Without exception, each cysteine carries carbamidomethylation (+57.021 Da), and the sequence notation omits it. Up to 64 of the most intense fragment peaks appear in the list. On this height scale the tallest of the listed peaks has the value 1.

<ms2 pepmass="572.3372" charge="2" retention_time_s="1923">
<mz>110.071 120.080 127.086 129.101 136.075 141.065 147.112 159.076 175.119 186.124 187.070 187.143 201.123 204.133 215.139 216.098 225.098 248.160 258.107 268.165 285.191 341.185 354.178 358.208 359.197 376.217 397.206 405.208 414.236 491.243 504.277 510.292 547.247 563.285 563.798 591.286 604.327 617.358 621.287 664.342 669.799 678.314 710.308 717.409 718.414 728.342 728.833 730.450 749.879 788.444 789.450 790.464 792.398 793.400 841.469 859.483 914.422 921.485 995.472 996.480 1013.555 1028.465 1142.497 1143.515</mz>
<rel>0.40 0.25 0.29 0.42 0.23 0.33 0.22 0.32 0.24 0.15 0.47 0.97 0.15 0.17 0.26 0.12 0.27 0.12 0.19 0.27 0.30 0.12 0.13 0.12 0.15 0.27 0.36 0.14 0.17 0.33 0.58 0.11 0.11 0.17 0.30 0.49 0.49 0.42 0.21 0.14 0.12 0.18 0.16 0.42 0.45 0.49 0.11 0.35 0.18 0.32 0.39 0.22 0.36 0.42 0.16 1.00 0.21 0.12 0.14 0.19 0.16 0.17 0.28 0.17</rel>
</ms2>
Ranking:
1. LK(carb)ELIGATAGK 90%
Modified residues: carbamylation on K2
Formula: C50H90N14O16
Calculated mass: 1142.6659 Da
Precursor error: -5.3 ppm
Matched intensity: 29%
Backbone bonds with an ion: 7 of 10
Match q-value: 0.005
Protein: Argininosuccinate lyase (ASL, P04424)
Measured neutral mass: 1142.660 Da
Order not shown by the fragments: L1-K2, G6-A7, T8-A9
Matched peaks:
- 129.101: y(1)-H2O
- 147.112: y(1)
- 186.124: y(2)-H2O
- 204.133: y(2)
- 268.165: b(2)-NH3
- 285.191: b(2)
- 358.208: y(4)-H2O
- 376.217: y(4)
- 397.206: b(3)-NH3
- 414.236: b(3)
- 504.277: y(6)
- 510.292: b(4)-NH3
- 617.358: y(7)
- 730.450: y(8)
- 841.469: y(9)-H2O
- 859.483: y(9)
- 1013.555: y(10)-NH3

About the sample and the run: Derived from Homo sapiens. Proteins were subjected to digestion with trypsin. Setup: Orbitrap Exploris 480, HCD.